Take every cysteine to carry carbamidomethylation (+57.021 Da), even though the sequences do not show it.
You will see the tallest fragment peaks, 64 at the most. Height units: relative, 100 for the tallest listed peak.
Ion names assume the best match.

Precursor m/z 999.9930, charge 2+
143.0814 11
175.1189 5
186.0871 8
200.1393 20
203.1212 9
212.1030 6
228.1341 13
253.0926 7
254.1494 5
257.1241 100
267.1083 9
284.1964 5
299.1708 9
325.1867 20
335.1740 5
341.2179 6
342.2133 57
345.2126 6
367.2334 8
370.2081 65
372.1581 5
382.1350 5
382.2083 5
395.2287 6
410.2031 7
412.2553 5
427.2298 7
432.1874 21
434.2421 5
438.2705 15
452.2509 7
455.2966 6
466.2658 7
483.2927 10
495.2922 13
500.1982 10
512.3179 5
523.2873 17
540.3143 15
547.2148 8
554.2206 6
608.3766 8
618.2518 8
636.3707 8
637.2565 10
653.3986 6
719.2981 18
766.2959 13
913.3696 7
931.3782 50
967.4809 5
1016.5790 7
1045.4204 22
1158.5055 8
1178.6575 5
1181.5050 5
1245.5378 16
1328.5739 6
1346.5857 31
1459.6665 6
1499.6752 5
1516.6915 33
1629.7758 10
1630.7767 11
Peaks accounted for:
- y(3) +HEF, 432.19
- y(4) +D, 547.21
- y(5) +A, 618.25
- y(6) +T, 719.30
- y(8) +PD, 931.38
- y(9) +N, 1045.42
- y(10) +L, 1158.51
- y(11) +S, 1245.54
- y(12) +T, 1346.59
- y(13) +I, 1459.67
- y(14) +G, 1516.69
- y(15) +I, 1629.78
- b(2) +AA, 143.08
- b(3) +N, 257.12
- b(4) +I, 370.21
- b(5) +I, 483.29
- b(6) +G, 540.31
- b(7) +I, 653.40
- y(8)-H2O, 913.37
- y(12)-H2O, 1328.57
- y(14)-NH3, 1499.68
- b(5)-NH3, 466.27
- b(6)-NH3, 523.29
- b(7)-NH3, 636.37
- a(4), 342.21
- a(5), 455.30
- a(6), 512.32
- int(AN), 186.09
- int(NI-CO), 200.14
- int(NP), 212.10
- int(NI), 228.13
- int(DH), 253.09
- int(HE), 267.11
- int(IIG), 284.20
- int(ANI), 299.17
- int(LNP), 325.19
- int(NII), 341.22
- int(DHE), 382.14
- int(ANII), 412.26
- int(PDTAD), 500.20
- int(PDTADH), 637.26
- y(15) 13C, 1630.78
Peptide candidates: {"AANIIGITSLNPDTADHEF": 0.99}
Formula: C87H135N23O31; Theoretical neutral mass: 1997.9694 Da; Error: +1.0 ppm; Intensity explained: 82%; Backbone bonds with an ion: 14 of 18; Species: Aliivibrio salmonicida; Neutral mass: 1997.971 Da; Residues whose order the peaks leave open: P12-D13, H17-F19

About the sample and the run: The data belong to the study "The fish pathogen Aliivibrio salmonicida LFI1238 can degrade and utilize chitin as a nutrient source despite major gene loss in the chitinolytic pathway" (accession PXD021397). Sample source (organism): Aliivibrio salmonicida LFI1238. Sample conditions: strain: LFI1238; medium: minimal medium with 1% beta-chitin as sole carbon source; time: mid-exponential phase. The digest was prepared with trypsin. Acquisition details: instrument Q Exactive, fragmentation HCD.